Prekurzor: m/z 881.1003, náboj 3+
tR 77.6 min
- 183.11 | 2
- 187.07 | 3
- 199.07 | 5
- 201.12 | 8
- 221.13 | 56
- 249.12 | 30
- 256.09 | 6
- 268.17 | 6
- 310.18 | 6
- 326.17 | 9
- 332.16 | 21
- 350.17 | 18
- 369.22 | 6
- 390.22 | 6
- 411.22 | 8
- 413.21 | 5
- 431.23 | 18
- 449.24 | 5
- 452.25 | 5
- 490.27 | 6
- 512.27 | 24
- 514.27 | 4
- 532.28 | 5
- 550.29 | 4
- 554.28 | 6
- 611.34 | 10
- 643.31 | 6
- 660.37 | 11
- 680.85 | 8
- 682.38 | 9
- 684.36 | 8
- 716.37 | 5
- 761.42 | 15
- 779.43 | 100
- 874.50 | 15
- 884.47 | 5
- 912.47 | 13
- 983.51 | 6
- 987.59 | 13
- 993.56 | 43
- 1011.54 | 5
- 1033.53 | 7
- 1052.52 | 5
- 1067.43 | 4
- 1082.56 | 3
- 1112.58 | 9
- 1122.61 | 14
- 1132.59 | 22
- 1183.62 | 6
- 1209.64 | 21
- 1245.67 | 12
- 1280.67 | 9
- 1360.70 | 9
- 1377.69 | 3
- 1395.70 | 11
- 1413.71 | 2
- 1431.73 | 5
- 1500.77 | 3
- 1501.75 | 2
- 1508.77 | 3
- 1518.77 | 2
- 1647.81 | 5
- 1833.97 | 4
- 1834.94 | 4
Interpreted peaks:
332.16	b3-CH4SO
490.27	y5
660.37	y7
761.42	y8
874.50	y9
987.59	y10
Best match: M(+15.99)FTGNEEKNPFDEVIITGLGNATK
Confidence: strong
Other contenders: none
Calculated mass: 2640.2741 Da; Error: +1.9 ppm; Bonds covered: 5 of 23; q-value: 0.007; Protein: Endonuclease ALBA3 (ALBA3, Q8IJX8); Position in protein: 34-57; Observed mass: 2640.279 Da; Residues whose order the peaks leave open: M1-V14, G18-L19, G20-K24
Apparently also in the isolation window: TFTVTEKPEVIDASELTPAVTTYK (3+), giving b2 249.12, y2 310.18, b3 350.17, y3 411.22, b4 449.24, y4 512.27, b5 550.29, y5 611.34, y6 682.38, y7 779.43, y9 993.56, b9 1033.53, y10 1122.61, b10 1132.59, y11 1209.64, b11 1245.67, y12 1280.67, b12 1360.70, y13 1395.70, b14 1518.77, b15 1647.81

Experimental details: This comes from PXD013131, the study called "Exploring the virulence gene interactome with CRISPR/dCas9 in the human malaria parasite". Organism: Plasmodium falciparum 3D7. Experimental condition: strain: 3D7. Digestion was done with trypsin. Setup: Q Exactive HF-X, HCD.